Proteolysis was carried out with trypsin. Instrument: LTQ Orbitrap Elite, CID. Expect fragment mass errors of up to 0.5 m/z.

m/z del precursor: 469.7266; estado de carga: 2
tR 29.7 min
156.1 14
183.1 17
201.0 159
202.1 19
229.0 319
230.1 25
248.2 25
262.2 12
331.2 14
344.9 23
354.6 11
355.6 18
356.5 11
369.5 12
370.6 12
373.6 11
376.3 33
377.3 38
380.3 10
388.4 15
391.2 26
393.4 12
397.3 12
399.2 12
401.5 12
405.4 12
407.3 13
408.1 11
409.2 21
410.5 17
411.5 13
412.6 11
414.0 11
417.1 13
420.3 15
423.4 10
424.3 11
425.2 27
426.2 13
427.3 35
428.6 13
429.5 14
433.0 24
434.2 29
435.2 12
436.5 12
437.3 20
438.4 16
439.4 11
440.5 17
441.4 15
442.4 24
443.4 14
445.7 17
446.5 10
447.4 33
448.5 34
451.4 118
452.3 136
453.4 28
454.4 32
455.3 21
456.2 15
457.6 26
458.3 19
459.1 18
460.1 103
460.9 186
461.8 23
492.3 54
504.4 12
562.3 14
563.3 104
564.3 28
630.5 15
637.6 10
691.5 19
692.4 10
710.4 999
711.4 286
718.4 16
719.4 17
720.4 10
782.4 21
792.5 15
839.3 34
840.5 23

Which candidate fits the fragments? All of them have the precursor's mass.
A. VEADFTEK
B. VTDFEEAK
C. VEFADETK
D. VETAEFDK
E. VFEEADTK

Select C (VEFADETK).

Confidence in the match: 99%
Peak assignments: y2 +TK at 248.2 | y3 +E at 377.3 | y4 +D at 492.3 | y5 +A at 563.3 | y6 +F at 710.4 | b2 +VE at 229.0 | b3 +F at 376.3 | b4 +A at 447.4 | a2 at 201.0 | precursor-H2O²⁺ at 460.9 | y5 isotope at 564.3 | y6 isotope at 711.4